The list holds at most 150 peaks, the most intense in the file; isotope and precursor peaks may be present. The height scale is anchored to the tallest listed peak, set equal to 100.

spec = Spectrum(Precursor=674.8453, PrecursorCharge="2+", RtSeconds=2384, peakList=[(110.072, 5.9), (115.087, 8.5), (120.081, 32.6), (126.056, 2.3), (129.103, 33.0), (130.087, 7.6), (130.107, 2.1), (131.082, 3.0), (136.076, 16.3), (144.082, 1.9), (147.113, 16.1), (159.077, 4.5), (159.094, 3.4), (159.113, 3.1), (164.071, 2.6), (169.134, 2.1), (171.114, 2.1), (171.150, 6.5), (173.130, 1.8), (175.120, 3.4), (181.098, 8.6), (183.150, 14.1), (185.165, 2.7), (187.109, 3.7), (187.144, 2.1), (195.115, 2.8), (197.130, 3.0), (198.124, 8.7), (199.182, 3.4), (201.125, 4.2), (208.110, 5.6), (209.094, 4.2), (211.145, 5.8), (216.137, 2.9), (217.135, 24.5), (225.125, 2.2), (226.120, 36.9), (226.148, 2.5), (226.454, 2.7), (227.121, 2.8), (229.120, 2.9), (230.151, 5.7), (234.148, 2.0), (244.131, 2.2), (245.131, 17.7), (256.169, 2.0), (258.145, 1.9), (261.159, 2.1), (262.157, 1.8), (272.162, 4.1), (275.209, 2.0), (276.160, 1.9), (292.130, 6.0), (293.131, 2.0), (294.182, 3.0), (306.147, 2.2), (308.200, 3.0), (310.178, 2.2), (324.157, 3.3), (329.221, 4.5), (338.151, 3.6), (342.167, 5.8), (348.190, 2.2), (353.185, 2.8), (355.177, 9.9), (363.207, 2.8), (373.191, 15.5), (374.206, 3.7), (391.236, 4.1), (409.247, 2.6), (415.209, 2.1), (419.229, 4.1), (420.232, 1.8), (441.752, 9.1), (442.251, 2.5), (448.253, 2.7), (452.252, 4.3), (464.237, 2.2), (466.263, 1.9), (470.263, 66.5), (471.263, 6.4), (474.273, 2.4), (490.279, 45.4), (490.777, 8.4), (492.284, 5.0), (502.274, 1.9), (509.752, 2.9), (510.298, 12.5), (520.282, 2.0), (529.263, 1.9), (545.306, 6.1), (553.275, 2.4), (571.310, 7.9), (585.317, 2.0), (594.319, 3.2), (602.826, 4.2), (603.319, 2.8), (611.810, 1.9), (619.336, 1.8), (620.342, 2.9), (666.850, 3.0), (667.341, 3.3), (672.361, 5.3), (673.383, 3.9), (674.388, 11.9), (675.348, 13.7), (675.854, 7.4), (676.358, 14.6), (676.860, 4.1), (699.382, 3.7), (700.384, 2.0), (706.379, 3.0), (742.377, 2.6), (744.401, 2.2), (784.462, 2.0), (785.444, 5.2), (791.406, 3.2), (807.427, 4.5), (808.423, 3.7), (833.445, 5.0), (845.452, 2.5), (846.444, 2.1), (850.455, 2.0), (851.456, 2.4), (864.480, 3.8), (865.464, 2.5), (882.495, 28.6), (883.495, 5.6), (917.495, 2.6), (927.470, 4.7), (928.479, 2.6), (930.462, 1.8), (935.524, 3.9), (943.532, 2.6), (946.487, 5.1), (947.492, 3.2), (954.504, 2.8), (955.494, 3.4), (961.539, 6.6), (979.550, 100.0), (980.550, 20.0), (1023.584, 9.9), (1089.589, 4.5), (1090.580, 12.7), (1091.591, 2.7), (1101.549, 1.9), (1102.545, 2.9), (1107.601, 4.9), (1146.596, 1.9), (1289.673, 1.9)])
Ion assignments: 129.103 [y1-H2O] | 130.087 [y1-NH3] | 130.107 [y1-H2O isotope] | 131.082 [a2] | 136.076 [imm(Y)] | 147.113 [y1] | 159.077 [b2] | 272.162 [b3] | 310.178 [y2] | 391.236 [y3-H2O] | 409.247 [y3] | 492.284 [y4-H2O] | 510.298 [y4] | 744.401 [y6] | 845.452 [y7] | 946.487 [y8] | 947.492 [y8 isotope]
Proposed sequence: SALMTTAYTVYK - highly likely
Modifications: none | Formula: C61H97N13O19S | Theoretical neutral mass: 1347.6744 Da | Matched intensity: 13% | Bond coverage: 9 of 11 | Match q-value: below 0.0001 | Observed mass: 1347.676 Da | Residues the ladder does not order: S1-A2, A7-Y8

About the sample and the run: Peptides were generated by digestion with trypsin. Spectra were acquired by HCD fragmentation.